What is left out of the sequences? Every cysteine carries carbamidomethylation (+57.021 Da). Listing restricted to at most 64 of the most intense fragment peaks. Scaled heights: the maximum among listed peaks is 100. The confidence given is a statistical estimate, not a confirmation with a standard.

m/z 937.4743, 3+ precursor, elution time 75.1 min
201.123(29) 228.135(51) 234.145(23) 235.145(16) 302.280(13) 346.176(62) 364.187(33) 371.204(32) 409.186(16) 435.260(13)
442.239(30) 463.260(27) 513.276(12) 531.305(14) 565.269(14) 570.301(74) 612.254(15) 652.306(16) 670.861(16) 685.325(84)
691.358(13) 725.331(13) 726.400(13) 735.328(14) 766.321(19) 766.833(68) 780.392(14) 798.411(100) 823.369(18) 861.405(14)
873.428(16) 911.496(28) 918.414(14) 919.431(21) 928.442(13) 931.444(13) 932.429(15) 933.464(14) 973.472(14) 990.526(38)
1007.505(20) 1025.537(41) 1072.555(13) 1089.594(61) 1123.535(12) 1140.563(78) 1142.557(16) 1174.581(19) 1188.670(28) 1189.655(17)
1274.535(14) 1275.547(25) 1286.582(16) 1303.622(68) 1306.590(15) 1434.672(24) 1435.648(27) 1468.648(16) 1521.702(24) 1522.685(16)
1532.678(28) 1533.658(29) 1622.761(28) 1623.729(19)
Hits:
1. VTYVLDKNGVVTSMYDNLLDGAAHSK, probability 99%
PTMs: none
Monoisotopic mass: 2809.3956 Da
Error: +1.9 ppm
Backbone bonds with an ion: 20 of 25
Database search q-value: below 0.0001
Taxon: Ectocarpus siliculosus
Precursor neutral mass: 2809.401 Da
Stretches of unproven order: V1-T2, L5-D6, K7-G9, S25-K26
Peaks accounted for:
| m/z | ion |
|---|---|
| 798.411 | y8 |
| 685.325 | y7 |
| 1140.563 | y11 |
| 570.301 | y6 |
| 1303.622 | y12 |
| 346.176 | b3-H2O |
| 1089.594 | b10 |
| 228.135 | int(NL) |
| 1025.537 | y10 |
| 990.526 | b9 |
| 364.187 | b3 |
| 371.204 | y3 |
| 442.239 | y4 |
| 201.123 | b2 |
| 1622.761 | y15 |
| 911.496 | y9 |
| 1188.670 | b11 |
| 463.260 | b4 |
| 1434.672 | y13 |
| 1521.702 | y14 |
| 234.145 | y2 |
| 1174.581 | y22++ |
| 780.392 | y8-H2O |
| 861.405 | y16++ |
| 435.260 | a4 |
| 691.358 | b6 |
| 1072.555 | b10-NH3 |
| 1123.535 | y11-NH3 |
| 513.276 | y5 |

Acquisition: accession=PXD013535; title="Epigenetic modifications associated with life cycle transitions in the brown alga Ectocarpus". Sampled organism(s): Ectocarpus siliculosus. enzyme=trypsin. The peptide ions were fragmented by HCD; the mass spectrometer was Q Exactive HF-X.